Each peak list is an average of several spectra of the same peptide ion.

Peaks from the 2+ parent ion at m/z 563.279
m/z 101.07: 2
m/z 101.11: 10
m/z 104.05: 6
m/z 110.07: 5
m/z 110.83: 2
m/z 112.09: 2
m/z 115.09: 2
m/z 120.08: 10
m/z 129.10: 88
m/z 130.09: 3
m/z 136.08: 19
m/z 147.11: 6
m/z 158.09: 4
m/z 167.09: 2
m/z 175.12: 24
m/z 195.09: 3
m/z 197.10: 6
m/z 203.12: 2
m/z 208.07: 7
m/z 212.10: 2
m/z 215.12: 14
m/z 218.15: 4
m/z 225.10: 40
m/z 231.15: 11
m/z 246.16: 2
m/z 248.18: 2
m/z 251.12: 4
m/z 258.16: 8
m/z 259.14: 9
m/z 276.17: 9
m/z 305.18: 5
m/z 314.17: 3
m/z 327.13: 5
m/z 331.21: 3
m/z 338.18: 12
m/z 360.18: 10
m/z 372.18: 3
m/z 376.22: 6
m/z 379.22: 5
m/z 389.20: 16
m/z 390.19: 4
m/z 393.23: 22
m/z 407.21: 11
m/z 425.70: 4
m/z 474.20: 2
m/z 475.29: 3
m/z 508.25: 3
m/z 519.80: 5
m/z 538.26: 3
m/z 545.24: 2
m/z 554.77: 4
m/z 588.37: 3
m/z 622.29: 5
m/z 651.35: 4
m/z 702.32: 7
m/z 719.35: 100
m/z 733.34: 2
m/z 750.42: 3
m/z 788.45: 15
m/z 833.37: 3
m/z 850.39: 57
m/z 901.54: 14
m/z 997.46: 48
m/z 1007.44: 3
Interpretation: KFMPNDFAR
Assignment confidence: 99%
Modified residues: none
Elemental formula: C51H76N14O13S
Matched intensity: 57%
Order not fixed by the main ion series: none
Interpreted peaks:
m/z 101.07: 2 = ?
m/z 101.11: 10 = a(1)
m/z 104.05: 6 = Imm-M
m/z 110.07: 5 = ?
m/z 110.83: 2 = ?
m/z 112.09: 2 = Imm-R-NH3
m/z 115.09: 2 = ?
m/z 120.08: 10 = Imm-F
m/z 129.10: 88 = ?
m/z 130.09: 3 = ?
m/z 136.08: 19 = ?
m/z 147.11: 6 = ?
m/z 158.09: 4 = y(1)-NH3
m/z 167.09: 2 = ?
m/z 175.12: 24 = y(1)
m/z 195.09: 3 = ?
m/z 197.10: 6 = ?
m/z 203.12: 2 = ?
m/z 208.07: 7 = ?
m/z 212.10: 2 = internal PN
m/z 215.12: 14 = ?
m/z 218.15: 4 = ?
m/z 225.10: 40 = ?
m/z 231.15: 11 = ?
m/z 246.16: 2 = y(2)
m/z 248.18: 2 = a(2)
m/z 251.12: 4 = ?
m/z 258.16: 8 = b(2)-H2O
m/z 259.14: 9 = b(2)-NH3
m/z 276.17: 9 = b(2)
m/z 305.18: 5 = ?
m/z 314.17: 3 = ?
m/z 327.13: 5 = internal PND
m/z 331.21: 3 = ?
m/z 338.18: 12 = ?
m/z 360.18: 10 = y(6)++
m/z 372.18: 3 = ?
m/z 376.22: 6 = ?
m/z 379.22: 5 = a(3)
m/z 389.20: 16 = b(3)-H2O
m/z 390.19: 4 = b(3)-NH3
m/z 393.23: 22 = y(3)
m/z 407.21: 11 = b(3)
m/z 425.70: 4 = y(7)++
m/z 474.20: 2 = internal PNDF
m/z 475.29: 3 = ?
m/z 508.25: 3 = y(4)
m/z 519.80: 5 = ?
m/z 538.26: 3 = ?
m/z 545.24: 2 = internal PNDFA
m/z 554.77: 4 = p-NH3++
m/z 588.37: 3 = ?
m/z 622.29: 5 = y(5)
m/z 651.35: 4 = ?
m/z 702.32: 7 = y(6)-NH3
m/z 719.35: 100 = y(6)
m/z 733.34: 2 = b(6)
m/z 750.42: 3 = ?
m/z 788.45: 15 = ?
m/z 833.37: 3 = y(7)-NH3
m/z 850.39: 57 = y(7)
m/z 901.54: 14 = ?
m/z 997.46: 48 = y(8)
m/z 1007.44: 3 = ?

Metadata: The sample material stems from Escherichia coli. MS/MS fragmentation: HCD.